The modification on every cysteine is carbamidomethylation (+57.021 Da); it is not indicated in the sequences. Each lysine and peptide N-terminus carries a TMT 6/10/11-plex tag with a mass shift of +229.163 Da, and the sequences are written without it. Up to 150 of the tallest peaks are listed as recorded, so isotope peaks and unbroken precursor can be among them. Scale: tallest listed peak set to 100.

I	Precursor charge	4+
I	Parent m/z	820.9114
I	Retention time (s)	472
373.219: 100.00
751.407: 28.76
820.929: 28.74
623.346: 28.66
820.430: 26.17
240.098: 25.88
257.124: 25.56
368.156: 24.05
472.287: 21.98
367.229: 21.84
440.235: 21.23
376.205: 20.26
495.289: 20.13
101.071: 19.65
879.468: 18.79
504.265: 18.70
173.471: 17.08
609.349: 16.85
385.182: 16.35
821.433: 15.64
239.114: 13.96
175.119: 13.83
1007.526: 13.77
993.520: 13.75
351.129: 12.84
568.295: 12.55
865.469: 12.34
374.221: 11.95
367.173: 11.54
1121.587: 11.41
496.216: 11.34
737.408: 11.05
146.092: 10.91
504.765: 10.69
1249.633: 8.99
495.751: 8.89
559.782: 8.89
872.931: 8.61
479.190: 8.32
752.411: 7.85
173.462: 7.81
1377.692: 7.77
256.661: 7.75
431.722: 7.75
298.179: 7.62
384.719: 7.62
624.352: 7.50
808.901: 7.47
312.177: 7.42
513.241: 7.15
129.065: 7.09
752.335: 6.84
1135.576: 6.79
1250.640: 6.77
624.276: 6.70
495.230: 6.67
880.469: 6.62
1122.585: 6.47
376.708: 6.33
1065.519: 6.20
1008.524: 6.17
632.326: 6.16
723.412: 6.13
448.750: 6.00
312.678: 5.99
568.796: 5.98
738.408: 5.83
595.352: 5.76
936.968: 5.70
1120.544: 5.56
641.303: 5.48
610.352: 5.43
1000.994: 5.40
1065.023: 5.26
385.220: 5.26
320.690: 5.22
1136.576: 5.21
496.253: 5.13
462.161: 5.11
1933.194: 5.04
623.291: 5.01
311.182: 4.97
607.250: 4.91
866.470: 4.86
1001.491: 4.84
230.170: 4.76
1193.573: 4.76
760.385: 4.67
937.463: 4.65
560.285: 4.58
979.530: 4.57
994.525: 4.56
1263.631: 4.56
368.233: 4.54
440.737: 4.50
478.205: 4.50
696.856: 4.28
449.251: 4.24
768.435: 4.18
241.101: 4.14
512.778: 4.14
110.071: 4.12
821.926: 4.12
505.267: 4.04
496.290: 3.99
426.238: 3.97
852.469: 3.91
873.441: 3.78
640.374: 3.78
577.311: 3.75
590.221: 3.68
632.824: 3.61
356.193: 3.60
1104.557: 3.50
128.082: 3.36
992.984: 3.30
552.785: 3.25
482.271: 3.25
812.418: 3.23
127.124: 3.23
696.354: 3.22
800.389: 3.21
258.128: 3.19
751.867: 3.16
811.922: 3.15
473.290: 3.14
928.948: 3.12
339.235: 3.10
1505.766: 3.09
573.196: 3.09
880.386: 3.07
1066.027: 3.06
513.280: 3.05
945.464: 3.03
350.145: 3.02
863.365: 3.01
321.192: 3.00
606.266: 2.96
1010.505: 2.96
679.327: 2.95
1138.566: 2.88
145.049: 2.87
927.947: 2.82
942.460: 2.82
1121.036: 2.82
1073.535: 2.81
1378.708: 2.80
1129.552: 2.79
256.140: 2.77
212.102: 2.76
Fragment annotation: 175.119 y1, 373.219 y3, 472.287 y4, 609.349 y5, 737.408 y6, 865.469 y7, 993.520 y8, 1121.587 y9, 1249.633 y10, 1377.692 y11, 1505.766 y12, 945.464 y15++, 1073.535 y17++, 367.229 b1, 495.289 b2, 623.346 b3, 312.177 b3++, 751.407 b4, 376.205 b4++, 879.468 b5, 440.235 b5++, 1007.526 b6, 504.265 b6++, 1135.576 b7, 568.295 b7++, 1263.631 b8, 632.326 b8++, 696.354 b9++, 760.385 b10++, 356.193 y3-NH3, 1104.557 y9-NH3, 552.785 y9-NH3++, 808.901 y13-NH3++, 872.931 y14-NH3++, 936.968 y15-NH3++, 1000.994 y16-NH3++, 1065.023 y17-NH3++, 431.722 b5-NH3++, 495.751 b6-NH3++, 559.782 b7-NH3++, 751.867 b10-NH3++, 339.235 a1, 595.352 a3, 723.412 a4, 979.530 a6, 257.124 int(QQ), 385.182 int(QQQ), 513.241 int(QQQQ), 101.071 immonium Q, 110.071 immonium H, 230.170 cleaved tag, 127.124 reporter, 258.128 int(QQ) 13C, 312.678 b3++ 13C, 368.233 b1 13C, 374.221 y3 13C, 376.708 b4++ 13C, 440.737 b5++ 13C, 473.290 y4 13C, 496.253 b6-NH3++ 13C, 504.765 b6++ 13C, 505.267 b6++ 13C2, 560.285 b7-NH3++ 13C, 568.796 b7++ 13C, 610.352 y5 13C, 624.352 b3 13C, 632.824 b8++ 13C, 696.856 b9++ 13C, 738.408 y6 13C, 752.411 b4 13C, 866.470 y7 13C, 880.469 b5 13C, 937.463 y15-NH3++ 13C, 994.525 y8 13C, 1001.491 y16-NH3++ 13C, 1008.524 b6 13C, 1065.519 y17-NH3++ 13C, 1066.027 y17-NH3++ 13C2, 1122.585 y9 13C, 1136.576 b7 13C, 1250.640 y10 13C
Plausible peptides: {"HQQQQQQQQQQQQQQQQQQHVPTR": 0.99}
Modifications: only the fixed ones; Calculated mass: 3279.6157 Da; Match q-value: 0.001; Protein match: DNA binding domain with preference for A/T rich regions-like protein (CTHT_0059360, G0SEQ8); Residues: 731-754; Organism: Chaetomium thermophilum; Neutral mass: 3279.616 Da; Order not shown by the fragments: P22-T23

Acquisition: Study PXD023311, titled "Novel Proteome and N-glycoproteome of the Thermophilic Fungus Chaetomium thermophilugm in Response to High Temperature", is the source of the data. The material is from Thermochaetoides thermophila. Experimental condition: strain: CGMCC 3.17990; material: mycelium; medium: CCM medium; time: 3 days growth; temperature: 30, 50 and 55 °C mixed in one TMT set; fraction: 4. The protease used was trypsin. Instrument: Q Exactive Plus (fragmentation by HCD).